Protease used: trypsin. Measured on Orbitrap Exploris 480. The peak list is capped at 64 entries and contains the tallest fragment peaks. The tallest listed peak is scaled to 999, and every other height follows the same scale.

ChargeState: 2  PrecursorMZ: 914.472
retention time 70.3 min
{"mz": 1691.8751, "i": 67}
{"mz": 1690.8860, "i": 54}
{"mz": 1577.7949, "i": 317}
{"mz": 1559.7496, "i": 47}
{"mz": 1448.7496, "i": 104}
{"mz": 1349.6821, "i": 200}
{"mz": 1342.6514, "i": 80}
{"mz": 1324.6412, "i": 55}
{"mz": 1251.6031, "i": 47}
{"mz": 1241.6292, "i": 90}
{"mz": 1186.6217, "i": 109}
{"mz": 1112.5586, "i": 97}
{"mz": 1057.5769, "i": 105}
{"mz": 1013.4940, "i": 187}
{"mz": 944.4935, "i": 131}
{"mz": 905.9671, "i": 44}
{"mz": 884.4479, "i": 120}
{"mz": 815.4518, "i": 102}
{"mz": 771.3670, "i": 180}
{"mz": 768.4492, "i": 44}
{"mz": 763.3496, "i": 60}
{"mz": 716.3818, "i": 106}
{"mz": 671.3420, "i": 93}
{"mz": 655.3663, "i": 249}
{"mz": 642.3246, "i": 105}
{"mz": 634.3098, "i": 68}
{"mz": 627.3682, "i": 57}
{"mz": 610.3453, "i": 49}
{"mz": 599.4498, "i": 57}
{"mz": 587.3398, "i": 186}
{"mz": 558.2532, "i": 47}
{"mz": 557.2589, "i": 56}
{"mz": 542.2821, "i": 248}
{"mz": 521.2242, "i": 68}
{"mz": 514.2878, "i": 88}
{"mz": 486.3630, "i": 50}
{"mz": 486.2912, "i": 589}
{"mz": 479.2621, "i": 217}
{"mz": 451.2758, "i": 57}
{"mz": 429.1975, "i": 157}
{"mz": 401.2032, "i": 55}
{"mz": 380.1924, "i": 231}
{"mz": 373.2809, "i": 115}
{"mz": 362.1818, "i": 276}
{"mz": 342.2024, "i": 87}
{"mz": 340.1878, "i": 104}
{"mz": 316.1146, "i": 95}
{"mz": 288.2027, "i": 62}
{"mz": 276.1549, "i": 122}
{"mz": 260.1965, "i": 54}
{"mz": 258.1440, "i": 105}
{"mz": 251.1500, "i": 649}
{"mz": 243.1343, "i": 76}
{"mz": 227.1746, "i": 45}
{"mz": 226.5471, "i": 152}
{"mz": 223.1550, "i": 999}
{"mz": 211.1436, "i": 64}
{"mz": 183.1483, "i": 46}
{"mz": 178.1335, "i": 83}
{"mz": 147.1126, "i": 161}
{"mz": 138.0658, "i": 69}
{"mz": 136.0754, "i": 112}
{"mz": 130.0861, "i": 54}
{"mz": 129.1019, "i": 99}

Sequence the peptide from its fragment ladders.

With a charge of 2+, the precursor at m/z 914.472 amounts to 1826.929 Da as a neutral molecule.

y-ion series, C-terminus onward, starting at 19.018 (water plus a proton):
y1 147.1126: +128.0948 = K
y2 276.1549: +129.0423 = E
y4 486.2912: +210.1363 = a gap that may be L/I + P (this step gives no order)
y5 587.3398: +101.0486 = T
y6 716.3818: +129.0420 = E
y7 815.4518: +99.0700 = V
y8 944.4935: +129.0417 = E
y9 1057.5769: +113.0834 = L/I
y10 1186.6217: +129.0448 = E
y11 1349.6821: +163.0604 = Y
y12 1448.7496: +99.0675 = V
y13 1577.7949: +129.0453 = E
y14 1690.8860: +113.0911 = L/I
End of the y ladder to MH+: 137.05 = H

b ions, from the N-terminus, starting at a proton (1.007):
b2 251.1500: +250.1427 = a gap that may be H + L/I (this step gives no order)
b3 380.1924: +129.0424 = E
b4 479.2621: +99.0697 = V
b5 642.3246: +163.0625 = Y
b6 771.3670: +129.0424 = E
b7 884.4479: +113.0809 = L/I
b8 1013.4940: +129.0461 = E
b9 1112.5586: +99.0646 = V
b11 1342.6514: +230.0928 = a gap that may be E + T, or M + V (this step gives no order)

So far the sequence reads HLEVYELEVET(210.1363 Da)EK, with masses in place of the unread parts. Leu and Ile weigh the same, so both are written L.

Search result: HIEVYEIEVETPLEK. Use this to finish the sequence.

- PL: calculated 210.137, observed 210.1363
Whole peptide: calculated 1826.930 Da, measured 1826.929.

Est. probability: 99%
Assignments: 147.11 -> y1, 276.15 -> y2, 486.29 -> y4, 587.34 -> y5, 716.38 -> y6, 815.45 -> y7, 944.49 -> y8, 1057.58 -> y9, 1186.62 -> y10, 1349.68 -> y11, 1448.75 -> y12, 1577.79 -> y13, 1690.89 -> y14, 251.15 -> b2, 380.19 -> b3, 479.26 -> b4, 642.32 -> b5, 771.37 -> b6, 884.45 -> b7, 1013.49 -> b8, 1112.56 -> b9, 1342.65 -> b11, 129.10 -> y1-18, 130.09 -> y1-17, 258.14 -> y2-18, 362.18 -> b3-18, 1324.64 -> b11-18, 223.16 -> a2, 905.97 -> precursor-17^2+, 183.15 -> internal PL-28, 211.14 -> internal PL, 243.13 -> internal IE, 340.19 -> internal PLE, 342.20 -> internal IEV, 521.22 -> internal EVYE, 136.08 -> imm(Y), 1691.88 -> y14 M+1